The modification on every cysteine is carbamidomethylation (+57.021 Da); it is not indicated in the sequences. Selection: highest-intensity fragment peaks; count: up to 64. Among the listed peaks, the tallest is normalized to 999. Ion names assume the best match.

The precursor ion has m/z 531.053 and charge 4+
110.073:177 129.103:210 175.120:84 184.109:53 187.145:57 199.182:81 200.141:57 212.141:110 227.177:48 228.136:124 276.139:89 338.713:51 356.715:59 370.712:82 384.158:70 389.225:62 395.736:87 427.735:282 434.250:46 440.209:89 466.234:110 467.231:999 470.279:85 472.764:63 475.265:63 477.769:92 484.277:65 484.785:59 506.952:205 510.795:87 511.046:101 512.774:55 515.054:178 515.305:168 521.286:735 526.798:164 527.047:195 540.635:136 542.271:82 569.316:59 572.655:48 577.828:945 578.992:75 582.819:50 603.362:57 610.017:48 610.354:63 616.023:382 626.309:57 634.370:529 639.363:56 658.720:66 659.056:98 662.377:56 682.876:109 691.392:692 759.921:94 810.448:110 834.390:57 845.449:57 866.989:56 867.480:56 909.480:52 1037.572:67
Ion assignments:
* 577.83 = y11++
* 521.29 = y10++
* 691.39 = y13++
* 634.37 = y12++
* 616.02 = y17+++
* 427.74 = b7++
* 506.95 = y14+++
* 527.05 = parent-NH3++++ 13C
* 515.05 = parent-CH4SO++++
* 110.07 = imm. H
* 515.31 = parent-CH4SO++++ 13C
* 526.80 = parent-NH3++++
* 540.64 = y15+++
* 228.14 = int(NL)
* 212.14 = b2-CH4SO+
* 810.45 = y15++
* 682.88 = y13-NH3++
* 659.06 = y18+++ 13C
* 759.92 = y14++
* 477.77 = y9++
* 276.14 = b2+
* 175.12 = y1+
* 370.71 = b6++
* 199.18 = int(LL-CO)
* 658.72 = y18+++
* 484.28 = b8++
* 475.27 = y5+
* 389.23 = b3+
* 356.72 = y7-H2O++
* 569.32 = y11-NH3++
* 603.36 = b5+
* 200.14 = int(NL-CO)
* 866.99 = y16++
* 512.77 = y10-NH3++
* 227.18 = int(LL)
* 434.25 = y8++
Putative IDs:
1) M[+15.9949]KLLTHNLLSSHVRGVGSR | 0.99
PTMs: oxidation on M1
Matched intensity: 69%
Source protein: Multifunctional methyltransferase subunit TRM112-like protein (TRMT112, Q9UI30)
Location: 1-19
Taxon: Homo sapiens
Order taken from the database: H12-R14, G15-S18

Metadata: The sample material stems from Homo sapiens. The protein sample was treated with trypsin for digestion. Precursors were fragmented using HCD.